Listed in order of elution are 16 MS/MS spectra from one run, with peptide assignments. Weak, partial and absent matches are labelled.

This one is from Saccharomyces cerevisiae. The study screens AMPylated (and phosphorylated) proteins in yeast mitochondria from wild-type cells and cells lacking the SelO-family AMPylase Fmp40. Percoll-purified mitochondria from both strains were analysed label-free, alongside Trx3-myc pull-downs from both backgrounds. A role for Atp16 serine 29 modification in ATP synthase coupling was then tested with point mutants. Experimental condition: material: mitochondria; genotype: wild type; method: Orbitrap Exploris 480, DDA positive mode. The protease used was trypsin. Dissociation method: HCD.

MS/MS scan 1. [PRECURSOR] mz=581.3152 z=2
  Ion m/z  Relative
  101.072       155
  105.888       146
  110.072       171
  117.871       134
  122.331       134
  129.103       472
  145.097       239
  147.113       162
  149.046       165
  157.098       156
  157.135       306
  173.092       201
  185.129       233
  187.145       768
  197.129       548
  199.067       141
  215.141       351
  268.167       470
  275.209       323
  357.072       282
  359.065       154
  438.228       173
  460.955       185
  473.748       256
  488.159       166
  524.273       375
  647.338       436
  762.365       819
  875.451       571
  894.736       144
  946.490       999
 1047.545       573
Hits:
1) ITALDEQDKK selected as M+1	99%
Fragment assignments: 101.072 Q immonium, 129.103 y1-H2O, 145.097 internal TA-CO, 147.113 y1, 157.135 internal AL-CO, 173.092 internal TA, 185.129 internal AL, 187.145 a2, 197.129 b2-H2O, 215.141 b2, 268.167 b3-H2O, 275.209 y2, 438.228 y7++, 473.748 y8++, 524.273 y9++, 647.338 y5, 762.365 y6, 875.451 y7, 946.490 y8, 1047.545 y9

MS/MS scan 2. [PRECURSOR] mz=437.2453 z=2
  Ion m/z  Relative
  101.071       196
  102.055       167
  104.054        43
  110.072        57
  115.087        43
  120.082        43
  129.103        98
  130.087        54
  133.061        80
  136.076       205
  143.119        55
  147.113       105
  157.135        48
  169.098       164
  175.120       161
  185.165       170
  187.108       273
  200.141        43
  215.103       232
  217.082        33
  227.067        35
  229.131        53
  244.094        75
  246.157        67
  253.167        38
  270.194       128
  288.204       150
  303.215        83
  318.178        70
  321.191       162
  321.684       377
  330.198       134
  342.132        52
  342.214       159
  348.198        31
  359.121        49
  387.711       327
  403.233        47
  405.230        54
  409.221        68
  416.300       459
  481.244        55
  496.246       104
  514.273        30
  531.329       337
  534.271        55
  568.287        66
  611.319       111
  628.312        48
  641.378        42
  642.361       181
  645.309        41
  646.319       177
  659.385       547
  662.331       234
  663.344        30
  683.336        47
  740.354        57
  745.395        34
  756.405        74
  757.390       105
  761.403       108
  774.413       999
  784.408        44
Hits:
1) VDQDLRK	99%
Fragment assignments: 101.071 Q immonium, 129.103 y1-H2O, 130.087 y1-NH3, 147.113 y1, 187.108 a2, 215.103 b2, 244.094 internal DQ, 270.194 internal LR, 303.215 y2, 321.191 y5-H2O++, 321.684 y5-NH3++, 330.198 y5++, 359.121 internal DQD, 387.711 y6++, 416.300 y3, 531.329 y4, 641.378 y5-H2O, 642.361 y5-NH3, 659.385 y5, 756.405 y6-H2O, 757.390 y6-NH3, 774.413 y6

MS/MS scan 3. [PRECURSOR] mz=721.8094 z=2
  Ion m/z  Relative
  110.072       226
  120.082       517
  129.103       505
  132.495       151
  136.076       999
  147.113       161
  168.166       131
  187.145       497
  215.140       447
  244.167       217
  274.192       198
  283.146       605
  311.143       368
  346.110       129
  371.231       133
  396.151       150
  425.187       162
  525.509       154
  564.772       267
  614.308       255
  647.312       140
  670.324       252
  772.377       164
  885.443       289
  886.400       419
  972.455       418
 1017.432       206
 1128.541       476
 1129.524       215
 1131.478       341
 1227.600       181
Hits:
1) YFNMSEHEEQK selected as M+1	99%
Fragment assignments: 110.072 H immonium, 120.082 F immonium, 129.103 y1-H2O, 136.076 Y immonium, 147.113 y1, 283.146 a2, 311.143 b2, 425.187 b3, 670.324 y5, 886.400 y7, 1017.432 y8, 1131.478 y9

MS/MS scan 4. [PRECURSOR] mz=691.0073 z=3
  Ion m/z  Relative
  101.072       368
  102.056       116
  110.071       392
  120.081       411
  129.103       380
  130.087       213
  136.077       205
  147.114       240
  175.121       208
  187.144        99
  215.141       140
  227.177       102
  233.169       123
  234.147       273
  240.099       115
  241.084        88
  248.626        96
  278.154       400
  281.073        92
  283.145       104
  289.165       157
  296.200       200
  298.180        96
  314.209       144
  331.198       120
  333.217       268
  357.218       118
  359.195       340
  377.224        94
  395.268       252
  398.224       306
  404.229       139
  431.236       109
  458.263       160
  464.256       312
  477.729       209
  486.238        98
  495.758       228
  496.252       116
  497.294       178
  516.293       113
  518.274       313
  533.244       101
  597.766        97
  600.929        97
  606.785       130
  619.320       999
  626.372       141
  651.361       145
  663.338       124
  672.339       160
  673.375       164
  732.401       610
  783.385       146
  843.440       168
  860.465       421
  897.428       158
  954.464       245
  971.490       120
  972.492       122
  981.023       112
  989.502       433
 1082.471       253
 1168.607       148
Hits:
1) LFHVN(deam)GNNGQEQLTNTQR	65%
2) LFHVNGN(deam)NGQEQLTNTQR	25%
Fragment assignments for the leading candidate: 101.072 Q immonium, 102.056 E immonium, 110.071 H immonium, 120.081 F immonium, 175.121 y1, 187.144 internal LT-CO, 215.141 internal LT, 233.169 a2, 398.224 b3, 404.229 y3, 477.729 b9++, 497.294 b4, 518.274 y4, 533.244 b10-NH3++, 597.766 b11-NH3++, 619.320 y5, 732.401 y6, 783.385 b7, 843.440 y7-NH3, 860.465 y7, 897.428 b8, 954.464 b9, 971.490 y8-H2O, 972.492 y8-NH3, 989.502 y8

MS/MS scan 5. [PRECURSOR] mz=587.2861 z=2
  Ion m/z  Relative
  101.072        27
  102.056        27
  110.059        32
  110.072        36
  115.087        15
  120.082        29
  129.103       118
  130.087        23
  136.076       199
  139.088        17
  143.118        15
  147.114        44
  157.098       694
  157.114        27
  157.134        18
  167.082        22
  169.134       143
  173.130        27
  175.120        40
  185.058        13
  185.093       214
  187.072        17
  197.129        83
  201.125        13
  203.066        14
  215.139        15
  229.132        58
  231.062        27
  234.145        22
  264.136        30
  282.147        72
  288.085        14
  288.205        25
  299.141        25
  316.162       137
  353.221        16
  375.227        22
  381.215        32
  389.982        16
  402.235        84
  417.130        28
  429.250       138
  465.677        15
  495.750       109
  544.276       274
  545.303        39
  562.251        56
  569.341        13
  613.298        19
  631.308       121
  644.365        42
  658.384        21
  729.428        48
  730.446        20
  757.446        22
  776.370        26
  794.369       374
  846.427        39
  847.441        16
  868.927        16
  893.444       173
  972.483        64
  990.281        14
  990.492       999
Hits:
1) N(deam)DGEILEPASK	85%
Fragment assignments: 102.056 E immonium, 129.103 y1-H2O, 130.087 y1-NH3, 147.114 y1, 203.066 a2, 231.062 b2, 234.145 y2, 288.085 b3, 402.235 y4, 417.130 b4, 644.365 y6, 757.446 y7

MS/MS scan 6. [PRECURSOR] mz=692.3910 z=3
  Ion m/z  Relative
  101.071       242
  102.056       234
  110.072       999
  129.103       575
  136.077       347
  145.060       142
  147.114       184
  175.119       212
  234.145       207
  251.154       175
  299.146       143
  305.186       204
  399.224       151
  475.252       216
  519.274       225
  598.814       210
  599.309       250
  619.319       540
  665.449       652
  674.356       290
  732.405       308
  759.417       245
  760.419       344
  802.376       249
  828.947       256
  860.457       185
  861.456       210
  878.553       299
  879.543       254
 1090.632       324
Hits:
1) EFRPTKPQPDPLLHIASK selected as M+1	90%
Fragment assignments: 101.071 Q immonium, 102.056 a1, 110.072 H immonium, 129.103 y1-H2O, 147.114 y1, 234.145 y2, 305.186 y3, 598.814 b10++, 759.417 b6, 760.419 b13++, 828.947 b14++, 878.553 y8, 1090.632 y10

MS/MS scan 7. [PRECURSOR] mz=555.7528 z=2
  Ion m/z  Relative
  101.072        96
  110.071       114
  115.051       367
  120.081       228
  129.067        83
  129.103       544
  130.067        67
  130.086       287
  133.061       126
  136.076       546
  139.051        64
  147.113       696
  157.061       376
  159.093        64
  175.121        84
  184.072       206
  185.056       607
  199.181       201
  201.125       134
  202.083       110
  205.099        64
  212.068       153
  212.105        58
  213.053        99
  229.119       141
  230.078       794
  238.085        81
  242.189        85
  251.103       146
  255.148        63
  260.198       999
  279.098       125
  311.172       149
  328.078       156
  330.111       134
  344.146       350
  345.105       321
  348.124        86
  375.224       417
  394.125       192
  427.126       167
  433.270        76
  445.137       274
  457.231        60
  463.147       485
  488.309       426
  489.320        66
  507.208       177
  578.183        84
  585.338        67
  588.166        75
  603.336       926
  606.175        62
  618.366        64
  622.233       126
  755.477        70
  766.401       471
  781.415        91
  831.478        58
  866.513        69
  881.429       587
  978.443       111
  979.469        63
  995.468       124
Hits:
1) N(deam)NDYDLDLK	85%
2) NN(deam)DYDLDLK	15%
Fragment assignments for the leading candidate: 129.103 y1-H2O, 130.086 y1-NH3, 136.076 Y immonium, 147.113 y1, 201.125 internal DL-CO, 202.083 a2, 212.068 b2-H2O, 213.053 b2-NH3, 229.119 internal DL, 230.078 b2, 242.189 y2-H2O, 251.103 internal DY-CO, 260.198 y2, 279.098 internal DY, 328.078 b3-NH3, 344.146 internal DLD, 345.105 b3, 375.224 y3, 394.125 internal DYD, 457.231 internal DLDL, 488.309 y4, 507.208 internal DYDL, 603.336 y5, 606.175 b5-NH3, 766.401 y6, 881.429 y7, 978.443 y8-NH3, 995.468 y8

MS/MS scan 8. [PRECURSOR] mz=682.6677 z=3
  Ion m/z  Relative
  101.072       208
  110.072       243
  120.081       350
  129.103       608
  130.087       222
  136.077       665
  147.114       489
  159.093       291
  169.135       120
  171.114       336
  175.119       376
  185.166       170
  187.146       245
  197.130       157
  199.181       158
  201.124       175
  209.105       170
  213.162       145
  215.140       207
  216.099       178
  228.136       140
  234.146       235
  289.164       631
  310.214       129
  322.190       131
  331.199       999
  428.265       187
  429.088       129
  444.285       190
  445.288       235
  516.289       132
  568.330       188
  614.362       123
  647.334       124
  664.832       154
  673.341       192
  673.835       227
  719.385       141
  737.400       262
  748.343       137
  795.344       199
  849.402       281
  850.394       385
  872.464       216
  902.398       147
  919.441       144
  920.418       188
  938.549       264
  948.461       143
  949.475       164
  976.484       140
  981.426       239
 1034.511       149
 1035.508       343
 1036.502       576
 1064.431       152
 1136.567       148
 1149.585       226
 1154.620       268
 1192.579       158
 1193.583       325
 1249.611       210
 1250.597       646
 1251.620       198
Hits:
1) AHLISSQLSQWNYNN(deam)NR	65%
2) AHLISSQLSQWN(deam)YNNNR	5%
Fragment assignments for the leading candidate: 101.072 Q immonium, 110.072 H immonium, 136.077 Y immonium, 159.093 W immonium, 175.119 y1, 209.105 b2, 289.164 y2, 322.190 b3, 719.385 b7-H2O, 737.400 b7, 795.344 y6, 981.426 y7

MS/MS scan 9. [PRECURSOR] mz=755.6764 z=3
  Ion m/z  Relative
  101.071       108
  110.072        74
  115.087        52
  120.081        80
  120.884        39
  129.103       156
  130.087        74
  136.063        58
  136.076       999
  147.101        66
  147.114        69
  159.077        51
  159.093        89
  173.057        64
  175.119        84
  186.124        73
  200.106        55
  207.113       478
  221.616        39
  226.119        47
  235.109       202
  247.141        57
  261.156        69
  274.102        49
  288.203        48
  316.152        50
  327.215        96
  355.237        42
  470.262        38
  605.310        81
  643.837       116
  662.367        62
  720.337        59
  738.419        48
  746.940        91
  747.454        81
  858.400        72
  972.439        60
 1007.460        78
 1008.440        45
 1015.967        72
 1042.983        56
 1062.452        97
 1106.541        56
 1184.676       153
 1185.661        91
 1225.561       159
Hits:
1) YASDLYAQQPVESADGTWNK plus a sodium ion in place of a proton (+21.982 Da), site not determined	40%
Fragment assignments: 101.071 Q immonium, 129.103 y1-H2O, 130.087 y1-NH3, 136.076 Y immonium, 147.114 y1, 159.077 internal AS, 159.093 W immonium, 173.057 internal DG, 200.106 internal AQ, 207.113 a2, 226.119 internal QP, 235.109 b2, 261.156 y2, 316.152 internal SDL, 605.310 y5, 720.337 y6, 858.400 y15++, 972.439 y17++, 1007.460 y18-NH3++, 1015.967 y18++, 1042.983 y19-NH3++, 1225.561 y11

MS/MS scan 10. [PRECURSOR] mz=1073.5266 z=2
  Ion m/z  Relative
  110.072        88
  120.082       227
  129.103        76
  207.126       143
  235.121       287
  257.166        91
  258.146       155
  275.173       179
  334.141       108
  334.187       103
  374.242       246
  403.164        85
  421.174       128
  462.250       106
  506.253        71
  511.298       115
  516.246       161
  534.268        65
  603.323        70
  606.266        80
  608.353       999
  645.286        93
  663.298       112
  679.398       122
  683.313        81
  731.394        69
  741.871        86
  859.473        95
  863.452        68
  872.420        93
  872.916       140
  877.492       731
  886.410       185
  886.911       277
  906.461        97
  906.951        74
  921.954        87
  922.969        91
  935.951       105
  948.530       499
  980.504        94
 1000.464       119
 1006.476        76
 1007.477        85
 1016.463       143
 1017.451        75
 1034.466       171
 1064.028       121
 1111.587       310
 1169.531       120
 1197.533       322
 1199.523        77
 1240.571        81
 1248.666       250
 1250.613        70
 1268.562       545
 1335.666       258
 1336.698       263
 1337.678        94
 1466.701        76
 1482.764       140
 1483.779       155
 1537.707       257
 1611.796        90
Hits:
1) GEFSLEFSHYAPTAPHVQK selected as M+1	99%
Fragment assignments: 110.072 H immonium, 120.082 F immonium, 129.103 y1-H2O, 207.126 internal PH-CO, 235.121 internal PH, 258.146 y2-NH3, 275.173 y2, 334.141 b3, 334.187 internal PHV, 374.242 y3, 403.164 b4-H2O, 421.174 b4, 462.250 internal PHVQ, 511.298 y4, 516.246 b5-H2O, 603.323 internal PTAPHV, 608.353 y5, 645.286 b6-H2O, 663.298 b6, 679.398 y6, 683.313 b12++, 741.871 y13++, 859.473 y8-H2O, 877.492 y8, 886.410 b16++, 886.911 b16++ isotope, 906.461 y16++, 935.951 b17++, 948.530 y9, 1016.463 b9-H2O, 1034.466 b9, 1064.028 p-H2O++, 1111.587 y10, 1169.531 a10, 1197.533 b10, 1240.571 a11, 1248.666 y11, 1268.562 b11, 1335.666 y12, 1482.764 y13, 1483.779 y13 isotope, 1537.707 b14, 1611.796 y14

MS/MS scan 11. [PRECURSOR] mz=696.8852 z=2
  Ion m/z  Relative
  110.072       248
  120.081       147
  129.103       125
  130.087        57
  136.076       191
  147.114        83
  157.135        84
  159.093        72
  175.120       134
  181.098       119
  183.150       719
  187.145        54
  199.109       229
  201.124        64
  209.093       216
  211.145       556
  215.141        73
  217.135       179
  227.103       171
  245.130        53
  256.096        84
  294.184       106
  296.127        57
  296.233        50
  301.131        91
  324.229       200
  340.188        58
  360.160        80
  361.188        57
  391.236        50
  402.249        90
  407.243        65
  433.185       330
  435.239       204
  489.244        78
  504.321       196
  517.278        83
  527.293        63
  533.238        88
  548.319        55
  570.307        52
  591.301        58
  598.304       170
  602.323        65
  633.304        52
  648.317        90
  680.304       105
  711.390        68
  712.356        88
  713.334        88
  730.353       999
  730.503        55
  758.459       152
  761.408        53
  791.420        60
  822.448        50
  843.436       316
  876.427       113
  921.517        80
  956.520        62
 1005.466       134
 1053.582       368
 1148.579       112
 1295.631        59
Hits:
1) EPIPIIPTVHYN	99%
Fragment assignments: 110.072 H immonium, 136.076 Y immonium, 199.109 a2, 209.093 b2-H2O, 227.103 b2, 296.127 y2, 324.229 internal IPI, 340.188 b3, 433.185 y3, 435.239 internal PTVH, 527.293 y9++, 598.304 internal PTVHY, 633.304 y5, 713.334 y6-NH3, 730.353 y6, 843.436 y7, 956.520 y8, 1053.582 y9

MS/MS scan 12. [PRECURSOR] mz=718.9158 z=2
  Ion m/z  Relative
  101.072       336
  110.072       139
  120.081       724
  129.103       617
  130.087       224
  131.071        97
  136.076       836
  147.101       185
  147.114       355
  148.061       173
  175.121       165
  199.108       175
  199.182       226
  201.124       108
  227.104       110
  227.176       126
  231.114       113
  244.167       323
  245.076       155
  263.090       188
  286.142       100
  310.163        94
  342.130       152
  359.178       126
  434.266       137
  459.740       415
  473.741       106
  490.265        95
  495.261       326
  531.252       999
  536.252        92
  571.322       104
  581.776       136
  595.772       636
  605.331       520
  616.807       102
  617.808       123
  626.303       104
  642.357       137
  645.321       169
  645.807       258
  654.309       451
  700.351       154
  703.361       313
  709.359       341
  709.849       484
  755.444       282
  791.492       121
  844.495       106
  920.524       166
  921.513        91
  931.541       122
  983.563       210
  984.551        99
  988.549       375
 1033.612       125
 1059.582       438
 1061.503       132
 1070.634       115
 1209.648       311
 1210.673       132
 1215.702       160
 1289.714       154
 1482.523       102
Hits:
1) LLPEDILAHLSSK selected as M+1	99%
Fragment assignments: 110.072 H immonium, 129.103 y1-H2O, 130.087 y1-NH3, 147.114 y1, 199.182 a2, 227.176 b2, 434.266 y4, 571.322 y5, 605.331 y11++, 642.357 y6, 755.444 y7, 983.563 y9, 984.551 b9-H2O, 1209.648 y11, 1289.714 b12

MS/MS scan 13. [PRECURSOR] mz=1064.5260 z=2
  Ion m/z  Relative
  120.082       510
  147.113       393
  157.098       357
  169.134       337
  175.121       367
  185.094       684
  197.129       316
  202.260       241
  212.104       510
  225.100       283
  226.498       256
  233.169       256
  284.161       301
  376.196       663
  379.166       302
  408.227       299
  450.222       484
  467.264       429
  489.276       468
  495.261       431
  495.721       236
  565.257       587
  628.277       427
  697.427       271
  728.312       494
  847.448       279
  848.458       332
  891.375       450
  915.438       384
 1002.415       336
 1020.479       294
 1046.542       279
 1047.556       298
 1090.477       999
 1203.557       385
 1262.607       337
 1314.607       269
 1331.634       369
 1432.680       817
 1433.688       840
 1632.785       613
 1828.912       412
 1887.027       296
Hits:
1) SPNPVSLTQLAQYYDDSTK selected as M+1	99%
Fragment assignments: 147.113 y1, 157.098 a2, 169.134 internal PV-CO, 185.094 b2, 197.129 internal PV, 212.104 internal PN, 284.161 internal PVS, 379.166 b4-NH3, 408.227 internal PNPV, 450.222 y4, 467.264 a5, 495.261 b5, 565.257 y5, 728.312 y6, 891.375 y7, 1002.415 y8-NH3, 1090.477 y9, 1203.557 y10, 1314.607 y11-NH3, 1331.634 y11, 1432.680 y12, 1433.688 y12 isotope, 1632.785 y14, 1828.912 y16

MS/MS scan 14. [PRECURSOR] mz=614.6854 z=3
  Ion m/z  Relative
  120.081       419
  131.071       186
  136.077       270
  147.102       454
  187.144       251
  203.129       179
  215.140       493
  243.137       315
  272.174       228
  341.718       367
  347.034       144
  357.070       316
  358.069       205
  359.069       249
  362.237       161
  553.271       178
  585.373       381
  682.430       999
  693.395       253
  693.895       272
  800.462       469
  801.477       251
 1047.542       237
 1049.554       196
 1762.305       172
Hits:
1) LETLAAIPDTLPTLVPR with a sodium ion in place of a proton (+21.982 Da) (unlocalised)	40%
Fragment assignments: 215.140 a2, 243.137 b2, 272.174 y2, 341.718 y6++, 585.373 y5, 682.430 y6, 693.395 y13++, 693.895 y13++ isotope, 800.462 y15++, 1047.542 b10

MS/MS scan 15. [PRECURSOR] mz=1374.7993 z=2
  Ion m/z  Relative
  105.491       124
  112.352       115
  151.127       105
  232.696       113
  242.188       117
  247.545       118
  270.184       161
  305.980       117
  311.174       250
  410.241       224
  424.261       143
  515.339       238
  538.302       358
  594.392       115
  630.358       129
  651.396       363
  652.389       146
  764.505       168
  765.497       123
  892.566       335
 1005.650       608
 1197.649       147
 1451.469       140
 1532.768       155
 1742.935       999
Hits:
1) LKIPAAAVQIPIGSESSLSGVVDLINR selected as M+1	90%
Fragment assignments: 242.188 b2, 311.174 internal PAAA, 410.241 internal PAAAV, 538.302 internal PAAAVQ, 630.358 y5, 764.505 b8, 892.566 b9, 1005.650 b10, 1742.935 y17

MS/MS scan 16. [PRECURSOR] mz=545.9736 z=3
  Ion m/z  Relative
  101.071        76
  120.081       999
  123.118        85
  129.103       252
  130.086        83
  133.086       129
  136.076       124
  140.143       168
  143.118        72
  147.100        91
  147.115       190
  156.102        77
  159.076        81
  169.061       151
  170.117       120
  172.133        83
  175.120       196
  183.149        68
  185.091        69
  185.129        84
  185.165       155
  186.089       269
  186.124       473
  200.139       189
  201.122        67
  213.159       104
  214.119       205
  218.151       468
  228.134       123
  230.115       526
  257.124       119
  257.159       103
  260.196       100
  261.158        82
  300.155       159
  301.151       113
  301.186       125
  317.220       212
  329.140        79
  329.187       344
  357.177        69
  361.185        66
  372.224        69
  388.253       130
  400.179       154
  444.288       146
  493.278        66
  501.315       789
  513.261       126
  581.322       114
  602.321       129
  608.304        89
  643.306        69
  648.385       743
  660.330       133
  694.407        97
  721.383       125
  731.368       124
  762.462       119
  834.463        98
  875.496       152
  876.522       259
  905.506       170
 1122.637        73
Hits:
1) NVDAIFVNIFGGIVR selected as M+2	65%
2) NVDAIFVN(deam)IFGGIVR selected as M+1	25%
Fragment assignments for the leading candidate: 120.081 F immonium, 175.120 y1, 186.124 a2, 214.119 b2, 228.134 internal GGI, 257.159 y2-NH3, 300.155 internal DAI, 301.151 a3, 329.140 b3, 361.185 internal FVN, 400.179 b4, 444.288 y4, 501.315 y5, 513.261 b5, 643.306 b6-NH3, 648.385 y6, 660.330 b6, 875.496 y8